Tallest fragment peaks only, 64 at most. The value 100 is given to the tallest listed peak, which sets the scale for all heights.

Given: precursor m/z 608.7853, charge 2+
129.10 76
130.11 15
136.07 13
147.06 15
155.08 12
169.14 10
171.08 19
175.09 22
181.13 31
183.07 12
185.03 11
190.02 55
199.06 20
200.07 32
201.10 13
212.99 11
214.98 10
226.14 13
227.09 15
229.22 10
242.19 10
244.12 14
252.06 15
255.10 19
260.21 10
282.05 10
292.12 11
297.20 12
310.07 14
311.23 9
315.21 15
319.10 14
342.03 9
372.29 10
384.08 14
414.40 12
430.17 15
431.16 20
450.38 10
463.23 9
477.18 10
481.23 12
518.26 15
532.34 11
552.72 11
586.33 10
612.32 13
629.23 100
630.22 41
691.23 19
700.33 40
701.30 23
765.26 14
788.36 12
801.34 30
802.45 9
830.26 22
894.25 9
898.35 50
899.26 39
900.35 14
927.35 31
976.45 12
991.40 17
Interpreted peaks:
175.09 y1 +R
431.16 y4 +GQA
532.34 y5 +T
629.23 y6 +P
315.21 y6^2
700.33 y7 +A
801.34 y8 +T
898.35 y9 +P
190.02 b1 +[+42.0106]-M[+15.9949]
319.10 b2 +E
630.22 y6 iso1
701.30 y7 iso1
802.45 y8 iso1
Candidate: [+42.0106]-M[+15.9949]EPTAPTGQAR
Confidence in the match: confident, 99%
Chemical formula: C49H81N15O19S
Precursor mass error: +0.5 ppm
Explained intensity: 35%
Bond coverage: 8 of 10
Observed mass: 1215.556 Da

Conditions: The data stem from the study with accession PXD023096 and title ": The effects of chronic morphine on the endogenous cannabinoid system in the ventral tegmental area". Source organism: Rattus norvegicus. The study asks how repeated (sustained) morphine exposure alters the endogenous cannabinoid system in the rat ventral tegmental area. Ventral tegmental area tissue from rats given morphine or saline twice daily for five days was compared by label-free proteomics: eight rats, each lane cut into seven gel slices. Sample details: strain: Sprague Dawley; material: ventral tegmental area tissue; extract: RIPA lysate, SDS-PAGE in-gel trypsin digest. The mass spectrometer was Orbitrap Fusion Lumos. Expect fragment mass errors of up to 0.5 m/z.